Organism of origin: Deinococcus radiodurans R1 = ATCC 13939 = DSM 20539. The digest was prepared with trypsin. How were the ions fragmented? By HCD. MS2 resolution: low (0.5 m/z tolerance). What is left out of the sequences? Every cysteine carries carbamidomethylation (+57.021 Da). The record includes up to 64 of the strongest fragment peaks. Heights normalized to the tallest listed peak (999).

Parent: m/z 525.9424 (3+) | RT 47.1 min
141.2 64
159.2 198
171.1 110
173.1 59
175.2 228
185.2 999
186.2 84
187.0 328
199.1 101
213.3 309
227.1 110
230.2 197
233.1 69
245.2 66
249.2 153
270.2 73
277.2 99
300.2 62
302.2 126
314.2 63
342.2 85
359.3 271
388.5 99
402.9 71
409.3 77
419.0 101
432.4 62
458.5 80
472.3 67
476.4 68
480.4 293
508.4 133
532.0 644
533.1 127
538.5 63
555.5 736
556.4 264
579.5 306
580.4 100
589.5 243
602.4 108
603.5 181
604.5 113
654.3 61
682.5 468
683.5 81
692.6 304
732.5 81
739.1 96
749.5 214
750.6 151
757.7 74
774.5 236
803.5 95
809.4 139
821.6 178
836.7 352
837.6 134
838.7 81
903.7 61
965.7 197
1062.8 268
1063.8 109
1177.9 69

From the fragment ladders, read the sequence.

The precursor has m/z 525.9424 and charge 3+, which gives a neutral mass of 1574.805 Da.

y ions, from the C-terminus, starting at water plus a proton (19.018):
y1 175.2: +156.2 = R
y3 359.3: +184.1 = tentatively A + L/I, or P + S, order unknown
y4 458.5: +99.2 = V
y5 555.5: +97.0 = P
y6 692.6: +137.1 = H
y7 749.5: +56.9 = G
y8 836.7: +87.2 = S
y9 965.7: +129.0 = E
y10 1062.8: +97.1 = P
y11 1177.9: +115.1 = D
From the last y ion up to MH+: 397.9 = a gap that this step does not resolve

What the steps support is [397.9]DPESGHPV[184.1]R; they leave the rest open.

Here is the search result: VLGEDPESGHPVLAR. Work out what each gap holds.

The gap of 397.9 is VLGE, calculated 398.217.
The gap of 184.1 is LA, calculated 184.121.
Total: 1574.805 Da calculated, 1574.805 Da from the precursor.

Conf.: very strong
Interpreted peaks: 185.2: a2; 555.5: y5; 532.0: y10²⁺; 682.5: y13²⁺; 836.7: y8; 213.3: b2; 692.6: y6; 359.3: y3; 1062.8: y10; 556.4: y5 isotope; 589.5: y11²⁺; 175.2: y1; 749.5: y7; 965.7: y9; 837.6: y8 isotope; 1063.8: y10 isotope; 419.0: y8²⁺; 739.1: y14²⁺; 732.5: y7-NH3; 458.5: y4; 1177.9: y11; 538.5: y5-NH3; 654.3: y12²⁺